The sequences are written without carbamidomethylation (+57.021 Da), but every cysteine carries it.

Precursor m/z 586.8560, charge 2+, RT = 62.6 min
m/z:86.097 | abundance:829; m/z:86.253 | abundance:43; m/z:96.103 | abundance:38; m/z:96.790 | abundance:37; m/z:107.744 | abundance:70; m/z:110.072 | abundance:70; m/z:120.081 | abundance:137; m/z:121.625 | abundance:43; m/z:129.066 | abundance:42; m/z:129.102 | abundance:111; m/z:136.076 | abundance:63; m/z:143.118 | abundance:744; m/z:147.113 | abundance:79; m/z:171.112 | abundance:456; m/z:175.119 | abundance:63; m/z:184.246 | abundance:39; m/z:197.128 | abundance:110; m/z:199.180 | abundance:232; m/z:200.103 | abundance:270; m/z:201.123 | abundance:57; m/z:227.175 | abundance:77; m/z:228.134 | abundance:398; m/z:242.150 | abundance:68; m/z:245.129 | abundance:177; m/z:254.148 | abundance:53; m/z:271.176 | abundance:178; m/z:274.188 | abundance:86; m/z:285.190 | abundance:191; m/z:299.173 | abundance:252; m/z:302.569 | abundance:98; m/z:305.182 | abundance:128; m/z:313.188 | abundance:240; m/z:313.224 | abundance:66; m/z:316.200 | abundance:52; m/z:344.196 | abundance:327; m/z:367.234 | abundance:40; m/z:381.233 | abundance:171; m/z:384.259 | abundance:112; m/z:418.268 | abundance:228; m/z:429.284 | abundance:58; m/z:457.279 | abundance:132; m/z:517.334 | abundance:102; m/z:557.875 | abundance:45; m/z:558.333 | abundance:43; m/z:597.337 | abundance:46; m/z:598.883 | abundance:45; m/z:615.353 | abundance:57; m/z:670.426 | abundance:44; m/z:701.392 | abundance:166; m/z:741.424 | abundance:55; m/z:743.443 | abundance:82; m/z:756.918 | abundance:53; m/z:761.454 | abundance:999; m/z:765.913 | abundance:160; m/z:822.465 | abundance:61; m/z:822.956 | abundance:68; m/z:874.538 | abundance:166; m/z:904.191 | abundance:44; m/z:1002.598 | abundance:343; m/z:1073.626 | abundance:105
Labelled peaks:
- y1 +K, 147.11
- y3 +GT, 305.18
- y4 +I, 418.27
- y5 +V, 517.33
- y7 +PF, 761.45
- y7^2+, 381.23
- y8 +L, 874.54
- y10 +GA, 1002.60
- y11 +A, 1073.63
- b2 +VA, 171.11
- b3 +G, 228.13
- b4 +A, 299.17
- y1-H2O, 129.10
- y7-H2O, 743.44
- a2, 143.12
- a4, 271.18
- int. AG, 129.07
- int. AGA, 200.10
- int. GAL, 242.15
- int. PF, 245.13
- int. AGAL, 313.19
- int. PFV, 344.20
- int. LPFV, 457.28
- int. PFVIGT, 615.35
- imm L/I, 86.10
- imm F, 120.08
Candidates, best first:
1. VAGALPFVIGTK (0.99)
PTMs: none
Calculated mass: 1171.6965 Da
Precursor mass error: +0.8 ppm
Share of listed intensity explained: 73%
Bonds covered: 9 of 11
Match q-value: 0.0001
Taxon: Aspergillus brasiliensis
Measured neutral mass: 1171.697 Da

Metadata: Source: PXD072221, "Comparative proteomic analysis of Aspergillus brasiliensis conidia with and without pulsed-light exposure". Taxonomy: Aspergillus brasiliensis CBS 101740. Shotgun proteomics compared Aspergillus brasiliensis conidia exposed to a high-fluence pulsed-light treatment (xenon lamp) with untreated conidia, to assess molecular alterations such as oxidative damage. Four biological replicates per condition, label-free. Recorded for this sample: strain: CBS 101740; material: conidia; treatment: untreated control; dose: 0 J/cm2. The peptides result from digestion with trypsin. MS/MS acquired on Q Exactive HF.